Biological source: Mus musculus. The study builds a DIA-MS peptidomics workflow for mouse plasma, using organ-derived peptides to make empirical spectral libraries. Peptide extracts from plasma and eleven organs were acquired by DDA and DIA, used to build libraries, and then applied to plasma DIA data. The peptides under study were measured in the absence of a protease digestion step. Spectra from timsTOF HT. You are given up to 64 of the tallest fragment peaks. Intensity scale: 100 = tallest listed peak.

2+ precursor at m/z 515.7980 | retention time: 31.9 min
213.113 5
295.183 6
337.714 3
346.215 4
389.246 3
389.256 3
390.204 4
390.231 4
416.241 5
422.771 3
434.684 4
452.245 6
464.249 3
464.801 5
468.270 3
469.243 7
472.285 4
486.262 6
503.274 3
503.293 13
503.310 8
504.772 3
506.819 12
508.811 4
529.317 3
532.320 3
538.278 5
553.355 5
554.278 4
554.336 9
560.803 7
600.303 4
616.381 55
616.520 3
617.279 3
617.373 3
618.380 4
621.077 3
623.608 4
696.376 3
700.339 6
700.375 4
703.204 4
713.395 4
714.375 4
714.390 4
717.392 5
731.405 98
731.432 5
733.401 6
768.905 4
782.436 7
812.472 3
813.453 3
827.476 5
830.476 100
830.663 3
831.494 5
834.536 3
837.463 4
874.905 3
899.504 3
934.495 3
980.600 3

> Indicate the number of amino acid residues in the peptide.
Residue count: 9.

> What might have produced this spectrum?
SLVDLNTRL (high)

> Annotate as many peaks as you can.
389.25 is y3; 472.29 is y8++; 486.26 is y4-NH3; 503.29 is y4; 616.38 is y5; 713.40 is y6-H2O; 714.38 is y6-NH3; 731.41 is y6; 812.47 is y7-H2O; 813.45 is y7-NH3; 830.48 is y7; 899.50 is b8